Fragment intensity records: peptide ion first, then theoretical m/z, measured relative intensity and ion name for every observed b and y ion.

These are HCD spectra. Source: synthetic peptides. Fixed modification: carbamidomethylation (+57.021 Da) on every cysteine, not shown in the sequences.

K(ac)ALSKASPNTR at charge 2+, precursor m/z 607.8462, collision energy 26
175.119; 0.090 y1+,
242.150; 0.800 b2+,
355.234; 0.580 b3+,
442.266; 0.220 b4+,
487.262; 0.920 y4+,
522.793; 0.340 y10++,
570.361; 0.080 b5+,
574.294; 0.520 y5+,
641.398; 0.200 b6+,
645.331; 1.000 y6+,
728.430; 0.220 b7+,
773.426; 0.460 y7+,
860.458; 0.840 y8+,
973.543; 0.580 y9+

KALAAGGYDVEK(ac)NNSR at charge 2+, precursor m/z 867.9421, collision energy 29
175.119; 0.040 y1+,
200.139; 0.070 b2+,
313.223; 0.170 b3+,
384.261; 0.280 b4+,
455.298; 0.400 b5+,
490.237; 0.050 y4+,
512.319; 0.080 b6+,
660.342; 0.210 y5+,
732.404; 0.050 b8+,
789.385; 0.220 y6+,
847.431; 0.140 b9+,
888.453; 0.370 y7+,
946.499; 0.050 b10+,
1003.480; 0.300 y8+,
1075.542; 0.060 b11+,
1166.544; 0.190 y9+,
1223.565; 0.370 y10+,
1280.587; 1.000 y11+,
1351.624; 0.740 y12+,
1422.661; 0.580 y13+,
1535.745; 0.190 y14+,
1606.782; 0.080 y15+

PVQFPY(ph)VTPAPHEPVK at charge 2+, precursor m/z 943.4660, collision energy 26
147.113; 0.020 y1+,
197.128; 0.120 b2+,
325.187; 1.000 b3+,
343.234; 0.200 y3+,
472.255; 0.640 b4+,
569.308; 0.030 b5+,
706.388; 0.210 y6+,
707.842; 0.420 y12++,
772.353; 0.030 b13++,
777.425; 0.010 y7+,
781.376; 0.210 y13++,
812.338; 0.020 b6+,
820.879; 0.020 b14++,
845.405; 0.070 y14++,
870.413; 0.040 b15++,
874.478; 0.310 y8+,
911.406; 0.090 b7+,
975.526; 0.180 y9+,
1012.454; 0.060 b8+,
1074.594; 0.050 y10+,
1180.544; 0.050 b10+,
1414.677; 0.840 y12+,
1543.698; 0.070 b13+,
1561.745; 0.220 y13+

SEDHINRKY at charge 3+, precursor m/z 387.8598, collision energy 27
182.081; 0.297 y1+,
217.082; 0.187 b2+,
290.664; 0.099 y4++,
310.176; 0.033 y2+,
347.206; 0.055 y5++,
415.735; 0.637 y6++,
466.277; 0.077 y3+,
469.168; 0.044 b4+,
473.249; 1.000 y7++,
490.749; 0.121 b8++,
537.770; 0.604 y8++,
580.320; 0.385 y4+,
693.404; 0.352 y5+,
830.463; 0.022 y6+

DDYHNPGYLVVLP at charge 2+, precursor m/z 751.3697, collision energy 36
116.071; 0.910 y1+,
229.155; 0.380 y2+,
231.061; 0.050 b2+,
400.154; 0.070 b7++,
481.686; 0.310 b8++,
531.183; 0.340 b4+,
538.228; 0.150 b9++,
645.226; 1.000 b5+,
742.279; 0.020 b6+,
799.301; 0.280 b7+,
962.364; 0.820 b8+,
1075.448; 0.830 b9+,
1174.516; 0.340 b10+,
1273.585; 0.060 b11+

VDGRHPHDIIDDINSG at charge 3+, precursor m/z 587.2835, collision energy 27
163.071; 0.210 y2+,
277.114; 0.040 y3+,
400.202; 0.010 b7++,
457.715; 0.110 b8++,
514.257; 0.130 b9++,
565.284; 0.080 b5+,
570.799; 0.090 b10++,
628.313; 0.100 b11++,
685.826; 1.000 b12++,
742.368; 0.320 b13++,
799.396; 0.400 b7+,
914.423; 0.010 b8+

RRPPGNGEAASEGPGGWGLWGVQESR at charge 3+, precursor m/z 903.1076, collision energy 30
157.108; 0.032 b2++,
175.119; 0.381 y1+,
262.151; 1.000 y2+,
313.210; 0.222 b2+,
339.693; 0.048 b6++,
368.204; 0.032 b7++,
391.194; 0.032 y3+,
432.725; 0.254 b8++,
503.762; 0.095 b10++,
519.252; 0.175 y4+,
547.279; 0.111 b11++,
611.800; 0.905 b12++,
640.311; 0.270 b13++,
675.342; 0.317 y6+,
688.837; 0.063 b14++,
714.855; 0.222 y13++,
717.348; 0.127 b15++,
743.365; 0.127 y14++,
745.858; 0.190 b16++,
838.898; 0.143 b17++,
861.421; 0.444 y7+,
867.409; 0.238 b18++,
923.951; 0.190 b19++,
974.505; 0.159 y8+,
1016.990; 0.063 b20++,
1031.527; 0.413 y9+,
1045.501; 0.127 b21++,
1095.035; 0.063 b22++,
1159.065; 0.063 b23++,
1198.057; 0.222 y24++,
1217.606; 0.127 y10+,
1222.592; 0.063 b12+,
1223.586; 0.460 b24++,
1274.628; 0.127 y11+,
1276.107; 0.095 y25++,
1428.702; 0.111 y13+,
1485.723; 0.254 y14+

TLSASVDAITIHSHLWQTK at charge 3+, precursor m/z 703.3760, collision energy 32
147.113; 0.110 y1+,
215.139; 1.000 b2+,
248.160; 0.280 y2+,
302.171; 0.220 b3+,
373.208; 0.030 b4+,
376.219; 0.160 y3+,
518.770; 0.080 y8++,
562.298; 0.270 y4+,
575.312; 0.050 y9++,
625.836; 0.200 y10++,
675.382; 0.190 y5+,
682.378; 0.100 y11++,
717.896; 0.230 y12++,
745.373; 0.070 b8+,
775.410; 0.410 y13++,
812.441; 0.200 y6+,
824.944; 0.200 y14++,
868.460; 0.410 y15++,
899.473; 0.390 y7+,
903.979; 0.180 y16++,
947.495; 0.670 y17++,
981.508; 0.040 b18++,
1036.532; 0.630 y8+,
1149.616; 0.180 y9+,
1250.664; 0.480 y10+,
1363.748; 0.130 y11+,
1434.785; 0.060 y12+,
1549.812; 0.080 y13+